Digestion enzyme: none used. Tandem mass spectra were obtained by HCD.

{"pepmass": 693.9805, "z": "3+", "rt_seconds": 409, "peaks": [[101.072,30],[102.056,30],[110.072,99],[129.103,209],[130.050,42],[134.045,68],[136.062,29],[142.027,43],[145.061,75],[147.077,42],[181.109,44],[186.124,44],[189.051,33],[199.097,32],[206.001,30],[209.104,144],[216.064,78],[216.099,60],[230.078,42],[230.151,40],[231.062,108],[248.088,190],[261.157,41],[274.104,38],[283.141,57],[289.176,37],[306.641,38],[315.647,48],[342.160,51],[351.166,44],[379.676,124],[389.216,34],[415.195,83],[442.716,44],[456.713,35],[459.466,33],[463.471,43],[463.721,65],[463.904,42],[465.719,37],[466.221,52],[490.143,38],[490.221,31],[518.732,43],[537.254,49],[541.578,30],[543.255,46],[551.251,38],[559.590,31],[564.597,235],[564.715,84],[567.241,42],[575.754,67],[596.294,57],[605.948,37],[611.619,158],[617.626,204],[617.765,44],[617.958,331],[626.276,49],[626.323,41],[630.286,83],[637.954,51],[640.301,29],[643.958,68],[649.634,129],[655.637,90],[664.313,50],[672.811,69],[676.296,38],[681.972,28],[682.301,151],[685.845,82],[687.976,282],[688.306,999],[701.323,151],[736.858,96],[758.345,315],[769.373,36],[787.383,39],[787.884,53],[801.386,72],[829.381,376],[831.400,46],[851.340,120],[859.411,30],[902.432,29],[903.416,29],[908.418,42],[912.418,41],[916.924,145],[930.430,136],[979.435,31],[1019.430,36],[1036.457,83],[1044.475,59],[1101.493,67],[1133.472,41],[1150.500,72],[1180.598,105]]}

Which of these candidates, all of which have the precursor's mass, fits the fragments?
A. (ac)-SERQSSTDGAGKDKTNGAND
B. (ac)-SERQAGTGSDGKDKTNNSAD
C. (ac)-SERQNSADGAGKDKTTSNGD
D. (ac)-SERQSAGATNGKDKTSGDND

D

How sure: near certain
Assigned peaks: 134.045 y_1 | 248.088 y_2 | 851.340 y_8 | 979.435 y_9 | 490.221 y_9++ | 1036.457 y_10 | 518.732 y_10++ | 1150.500 y_11 | 575.754 y_11++ | 626.276 y_12++ | 130.050 b_1 | 415.195 b_3 | 543.255 b_4 | 630.286 b_5 | 315.647 b_5++ | 701.323 b_6 | 351.166 b_6++ | 758.345 b_7 | 379.676 b_7++ | 829.381 b_8 | 930.430 b_9 | 465.719 b_9++ | 1044.475 b_10 | 1101.493 b_11 | 551.251 b_11++ | 672.811 b_13++ | 736.858 b_14++ | 787.383 b_15++ | 859.411 b_17++ | 916.924 b_18++ | 230.078 y_2-H2O | 231.062 y_2-NH3 | 490.143 y_5-NH3 | 1019.430 y_10-NH3 | 1133.472 y_11-NH3 | 567.241 y_11-NH3++ | 617.765 y_12-NH3++ | 199.097 b_3-H2O++ | 306.641 b_5-H2O++ | 342.160 b_6-H2O++ | 912.418 b_9-H2O | 456.713 b_9-H2O++ | 908.418 b_18-NH3++ | 102.056 a_1 | 801.386 a_8 | 902.432 a_9 | 687.976 prec-H2O+++ | 688.306 prec-NH3+++ | 145.061 int. SG | 186.124 int. GK | 216.099 int. QS | 230.151 int. KT | 101.072 imm Q | 787.884 b_15++ iso1